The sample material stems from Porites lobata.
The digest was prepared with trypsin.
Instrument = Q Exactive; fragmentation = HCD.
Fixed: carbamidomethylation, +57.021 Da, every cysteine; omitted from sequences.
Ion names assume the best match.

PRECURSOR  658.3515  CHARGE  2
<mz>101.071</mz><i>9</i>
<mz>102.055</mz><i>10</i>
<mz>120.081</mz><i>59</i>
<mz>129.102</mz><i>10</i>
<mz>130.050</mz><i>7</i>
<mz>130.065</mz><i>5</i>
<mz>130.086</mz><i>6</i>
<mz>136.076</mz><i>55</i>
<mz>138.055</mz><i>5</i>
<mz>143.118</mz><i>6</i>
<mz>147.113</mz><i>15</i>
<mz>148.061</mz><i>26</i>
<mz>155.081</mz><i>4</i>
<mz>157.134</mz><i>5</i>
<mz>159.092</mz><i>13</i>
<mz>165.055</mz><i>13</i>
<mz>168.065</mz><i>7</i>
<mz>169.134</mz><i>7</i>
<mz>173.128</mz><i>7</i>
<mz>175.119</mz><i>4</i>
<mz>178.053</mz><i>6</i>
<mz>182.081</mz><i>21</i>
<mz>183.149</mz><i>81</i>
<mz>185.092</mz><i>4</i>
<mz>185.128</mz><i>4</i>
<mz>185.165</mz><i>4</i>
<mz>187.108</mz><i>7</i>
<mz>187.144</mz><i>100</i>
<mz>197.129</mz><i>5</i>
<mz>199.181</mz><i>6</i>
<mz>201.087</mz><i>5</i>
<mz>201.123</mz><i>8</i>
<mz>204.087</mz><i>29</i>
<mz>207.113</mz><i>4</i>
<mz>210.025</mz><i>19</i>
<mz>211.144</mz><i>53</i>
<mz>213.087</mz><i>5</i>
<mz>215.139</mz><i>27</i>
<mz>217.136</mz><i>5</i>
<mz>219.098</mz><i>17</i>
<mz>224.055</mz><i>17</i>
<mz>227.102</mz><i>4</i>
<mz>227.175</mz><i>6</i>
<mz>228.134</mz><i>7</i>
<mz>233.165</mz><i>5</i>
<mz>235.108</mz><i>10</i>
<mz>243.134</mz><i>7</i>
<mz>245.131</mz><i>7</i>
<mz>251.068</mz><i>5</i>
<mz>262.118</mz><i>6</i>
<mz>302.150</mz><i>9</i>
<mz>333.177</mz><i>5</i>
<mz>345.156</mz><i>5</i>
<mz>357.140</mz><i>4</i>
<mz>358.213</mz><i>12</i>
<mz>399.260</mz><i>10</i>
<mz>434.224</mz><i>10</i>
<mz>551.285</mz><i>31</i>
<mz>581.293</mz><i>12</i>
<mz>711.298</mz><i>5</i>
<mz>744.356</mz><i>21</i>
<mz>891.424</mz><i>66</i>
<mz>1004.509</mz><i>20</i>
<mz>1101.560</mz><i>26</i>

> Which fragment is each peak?
  147.113 y1
  333.177 y3
  434.224 y4
  581.293 y5
  744.356 y6
  891.424 y7
  1004.509 y8
  1101.560 y9
  551.285 y9++
  215.139 b2
  129.102 y1-H2O
  130.086 y1-NH3
  197.129 b2-H2O
  187.144 a2
  183.149 internal IP-CO
  211.144 internal IP
  358.213 internal PLF
  102.055 E immonium
  120.081 F immonium
  136.076 Y immonium

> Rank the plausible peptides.
TIPLFYFTGEK - very high

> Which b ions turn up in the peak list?
b2.

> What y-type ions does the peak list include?
y1, y3, y4, y5, y6, y7, y8 and y9.

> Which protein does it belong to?
DUF885 domain-containing protein (PLOB_00018726, A0ABN8NJX5), residues 533 to 543.